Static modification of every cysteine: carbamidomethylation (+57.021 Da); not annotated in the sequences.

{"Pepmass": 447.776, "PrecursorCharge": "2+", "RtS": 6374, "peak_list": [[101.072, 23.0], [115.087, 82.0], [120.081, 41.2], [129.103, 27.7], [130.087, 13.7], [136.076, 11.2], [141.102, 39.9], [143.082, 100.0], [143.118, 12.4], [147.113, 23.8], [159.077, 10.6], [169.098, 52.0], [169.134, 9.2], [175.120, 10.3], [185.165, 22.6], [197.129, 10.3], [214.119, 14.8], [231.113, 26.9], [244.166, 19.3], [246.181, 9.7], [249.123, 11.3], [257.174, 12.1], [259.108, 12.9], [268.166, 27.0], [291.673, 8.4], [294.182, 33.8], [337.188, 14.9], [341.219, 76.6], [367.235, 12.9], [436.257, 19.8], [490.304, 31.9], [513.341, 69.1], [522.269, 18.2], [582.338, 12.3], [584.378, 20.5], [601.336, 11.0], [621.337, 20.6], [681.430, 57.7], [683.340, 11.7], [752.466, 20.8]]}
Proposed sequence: [+43.0058]-VAPAPAVVK - 99%
Explained intensity: 65%
Protein match: Large ribosomal subunit protein eL8 (RPL7A, P62424)
Species: Homo sapiens
Precursor neutral mass: 893.537 Da
Annotated peaks:
143.082	b1
115.087	a1
341.219	y7++
513.341	y5
681.430	y7
169.098	int. AP
141.102	int. AP-CO
129.103	y1-H2O
268.166	int. PAV
147.113	y1
752.466	y8
584.378	y6
436.257	int. PAPAV
337.188	int. APAP
214.119	b2
130.087	y1-NH3
367.235	int. PAVV
257.174	y5++
246.181	y2

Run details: The sample was prepared from Homo sapiens. Protein digestion was performed with trypsin. These are HCD spectra.